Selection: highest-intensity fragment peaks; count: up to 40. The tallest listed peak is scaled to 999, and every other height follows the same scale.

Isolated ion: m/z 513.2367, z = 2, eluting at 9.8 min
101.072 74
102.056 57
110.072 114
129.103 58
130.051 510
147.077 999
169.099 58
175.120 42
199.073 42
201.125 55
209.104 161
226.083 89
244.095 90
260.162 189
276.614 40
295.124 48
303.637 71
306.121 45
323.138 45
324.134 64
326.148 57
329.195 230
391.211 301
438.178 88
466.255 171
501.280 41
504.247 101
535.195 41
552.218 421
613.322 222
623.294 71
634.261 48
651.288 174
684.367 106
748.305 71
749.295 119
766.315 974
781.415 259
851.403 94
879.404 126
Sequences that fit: {"HADNNVDIQ": "99%"}
Molecular formula: C41H64N14O17
Precursor error: +1.4 ppm
Share of listed intensity explained: 68%
Bond coverage: 7 of 8
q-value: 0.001
Cleavage: one end was not made by the enzyme
Matched peaks:
| m/z | ion |
|---|---|
| 147.08 | y1 +Q |
| 260.16 | y2 +I |
| 209.10 | b2 +HA |
| 324.13 | b3 +D |
| 438.18 | b4 +N |
| 552.22 | b5 +N |
| 276.61 | b5++ |
| 651.29 | b6 +V |
| 326.15 | b6++ |
| 766.32 | b7 +D |
| 879.40 | b8 +I |
| 130.05 | y1-NH3 |
| 306.12 | b3-H2O |
| 535.20 | b5-NH3 |
| 634.26 | b6-NH3 |
| 748.31 | b7-H2O |
| 749.30 | b7-NH3 |
| 623.29 | a6 |
| 851.40 | a8 |
| 101.07 | immonium Q |
| 110.07 | immonium H |

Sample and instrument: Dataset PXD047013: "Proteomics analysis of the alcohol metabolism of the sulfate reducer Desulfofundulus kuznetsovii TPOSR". The sample was prepared from Desulfofundulus sp. TPOSR. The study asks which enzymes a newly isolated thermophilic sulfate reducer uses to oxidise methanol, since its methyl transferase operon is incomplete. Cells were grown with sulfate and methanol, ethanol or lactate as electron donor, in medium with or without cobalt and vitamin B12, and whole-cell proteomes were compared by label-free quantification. Experimental condition: strain: TPOSR (DSM 110707); genome: GCF_011393055.1; material: cells; time: mid-exponential phase. enzyme=trypsin. The mass spectrometer used was Orbitrap Exploris 480, with HCD as the fragmentation method.